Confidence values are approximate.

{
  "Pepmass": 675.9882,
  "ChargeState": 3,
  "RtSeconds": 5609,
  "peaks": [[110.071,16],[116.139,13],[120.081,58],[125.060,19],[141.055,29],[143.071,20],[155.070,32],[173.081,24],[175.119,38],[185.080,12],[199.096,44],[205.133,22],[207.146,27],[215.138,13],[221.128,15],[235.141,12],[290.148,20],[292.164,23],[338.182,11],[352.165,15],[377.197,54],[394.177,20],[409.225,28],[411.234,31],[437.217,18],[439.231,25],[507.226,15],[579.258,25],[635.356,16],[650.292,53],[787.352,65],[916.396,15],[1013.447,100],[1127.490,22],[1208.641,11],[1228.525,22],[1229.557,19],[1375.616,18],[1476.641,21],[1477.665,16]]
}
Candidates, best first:
* (+28.03)-GFGFITFTNPEHASDAMR (highly likely, 90%)
Mods: dimethylation on the N-terminus | Molecular formula: C91H132N24O27S | Calculated mass: 2024.9414 Da | Mass error: +0.7 ppm | Bonds covered: 13 of 17 | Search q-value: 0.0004 | Protein: RNA-binding protein 3 (Rbm3, O89086) | Stretches of unproven order: G1-G3, S14-D15, A16-M17
Ions assigned: 110.071 = H immonium | 120.081 = F immonium | 175.119 = y1 | 205.133 = a2 | 215.138 = internal IT | 290.148 = b3 | 352.165 = internal FGF | 377.197 = y3 | 394.177 = y7 2+ | 409.225 = a4 | 437.217 = b4 | 507.226 = y9 2+ | 579.258 = y5 | 650.292 = y6 | 787.352 = y7 | 916.396 = y8 | 1013.447 = y9 | 1127.490 = y10 | 1228.525 = y11 | 1375.616 = y12 | 1476.641 = y13

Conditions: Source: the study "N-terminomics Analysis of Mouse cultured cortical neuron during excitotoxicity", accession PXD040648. The analysed material came from Mus musculus. The sample: strain: C57BL/6; material: primary cortical neurons (embryonic, 7 days in vitro); medium: neurobasal medium with B27; extract: N-terminal peptide enrichment (TAILS); fraction: fraction 1. Digestion protease: trypsin. Fragmentation by HCD; spectra measured on LTQ Orbitrap.